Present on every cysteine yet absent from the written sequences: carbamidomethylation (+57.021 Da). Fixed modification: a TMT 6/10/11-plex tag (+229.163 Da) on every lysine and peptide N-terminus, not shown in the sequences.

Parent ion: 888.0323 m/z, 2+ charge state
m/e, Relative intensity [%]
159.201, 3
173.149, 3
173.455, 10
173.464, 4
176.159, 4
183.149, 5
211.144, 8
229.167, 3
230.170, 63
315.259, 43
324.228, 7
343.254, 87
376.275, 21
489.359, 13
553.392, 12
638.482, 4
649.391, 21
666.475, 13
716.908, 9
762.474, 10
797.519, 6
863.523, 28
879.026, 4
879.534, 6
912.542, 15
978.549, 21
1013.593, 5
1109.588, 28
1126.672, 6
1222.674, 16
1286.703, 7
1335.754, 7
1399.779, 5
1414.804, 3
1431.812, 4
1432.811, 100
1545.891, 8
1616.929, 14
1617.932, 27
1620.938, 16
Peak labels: 183.149 (int. PL-CO), 211.144 (int. PL), 230.170 (whole tag), 315.259 (a1), 324.228 (int. PLL), 343.254 (b1), 376.275 (y1), 489.359 (y2), 553.392 (b3), 638.482 (a4), 649.391 (y3), 666.475 (b4), 716.908 (y10++), 762.474 (y4), 797.519 (b5), 863.523 (y5), 879.026 (precursor-H2O++), 879.534 (precursor-H2O++ isotope), 912.542 (b6), 978.549 (y6), 1013.593 (b7), 1109.588 (y7), 1126.672 (b8), 1222.674 (y8), 1286.703 (b9), 1335.754 (y9), 1399.779 (b10), 1414.804 (y10-H2O), 1432.811 (y10)
Shortlist:
  LPLLMDTLCLK (almost certain)
PTMs: only the fixed ones
Elemental formula: C75[13C]8H145N15[15N]2O20S2
Theoretical neutral mass: 1774.0502 Da
Mass error: -0.1 ppm
Intensity explained: 86%
Bond coverage: 10 of 10
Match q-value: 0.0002
Source protein: Rho guanine nucleotide exchange factor 16 (ARHGEF16, Q5VV41)
Organism: Homo sapiens
Measured neutral mass: 1774.050 Da
Residues whose order the peaks leave open: none

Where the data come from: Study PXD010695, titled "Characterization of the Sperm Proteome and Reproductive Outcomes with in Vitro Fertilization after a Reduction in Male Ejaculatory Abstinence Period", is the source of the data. The sample derives from Homo sapiens. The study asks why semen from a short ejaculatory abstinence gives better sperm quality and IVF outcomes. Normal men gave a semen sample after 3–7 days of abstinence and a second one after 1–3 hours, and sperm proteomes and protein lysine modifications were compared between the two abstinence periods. Sample details: material: sperm from semen; clinical group: normal. Proteins were digested with trypsin. Tandem mass spectra were obtained on Orbitrap Fusion by means of HCD fragmentation.